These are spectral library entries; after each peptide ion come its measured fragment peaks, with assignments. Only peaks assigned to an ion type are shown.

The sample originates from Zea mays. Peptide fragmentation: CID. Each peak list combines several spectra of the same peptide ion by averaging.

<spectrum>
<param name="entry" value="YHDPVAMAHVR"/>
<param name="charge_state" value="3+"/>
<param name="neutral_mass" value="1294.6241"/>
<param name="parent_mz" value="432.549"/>
<mz_array>274.121 274.185 301.122 307.155 340.139 342.678 383.181 411.241 416.151 482.277 483.272 513.204 612.268 613.315 614.326 655.306 667.328 683.303 684.350 783.414 880.471</mz_array>
<intensity_array>6.8 15.6 49.5 8.9 8.6 12.4 10.7 49.5 29.3 70.0 34.2 10.0 31.6 55.9 17.4 9.7 11.7 24.1 100.0 24.7 15.1</intensity_array>
<annotation>"internal AMA" "y2" "b2" "y5(2+)" "internal MAH" "y6(2+)" "internal DPVA" "y3" "b3" "y4" "y4+i" "b4" "b5" "y5" "y5+i" "a6" "y6-NH3" "b6" "y6" "y7" "y8"</annotation>
</spectrum>
Chance of being right: 99%

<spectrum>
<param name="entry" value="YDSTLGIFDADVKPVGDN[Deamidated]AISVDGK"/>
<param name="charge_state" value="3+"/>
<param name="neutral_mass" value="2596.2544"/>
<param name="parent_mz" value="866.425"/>
<mz_array>279.092 366.124 417.191 449.159 467.169 505.254 552.258 562.242 580.252 586.784 619.262 637.273 650.832 700.364 722.362 732.347 750.356 757.878 773.718 793.397 793.898 804.399 850.910 860.411 924.443 976.446 980.984 1009.495 1066.036 1116.559 1117.059 1160.075 1172.564 1217.587</mz_array>
<intensity_array>14.9 11.0 6.7 24.2 15.4 7.9 20.4 27.6 43.8 15.9 11.7 18.0 12.9 13.0 11.4 17.3 31.3 7.4 8.8 8.3 9.9 7.2 19.5 19.8 60.1 7.5 19.0 100.0 26.8 11.2 17.4 21.2 12.8 8.4</intensity_array>
<annotation>"b2" "b3" "internal DSTL" "b4-H2O" "b4" "y5" "a5" "b5-H2O" "b5" "y12(2+)" "b6-H2O" "b6" "y13(2+)" "y14(2+)" "a7" "b7-H2O" "b7" "y15(2+)" "y23(3+)" "y16(2+)" "y16(2+)+i" "y8" "y17(2+)" "precursor-H2O(3+)" "y18(2+)" "y10" "y19(2+)" "y20(2+)" "y21(2+)" "y22(2+)" "y22(2+)+i" "y23(2+)" "y12" "y24(2+)"</annotation>
</spectrum>
Chance of being right: 99%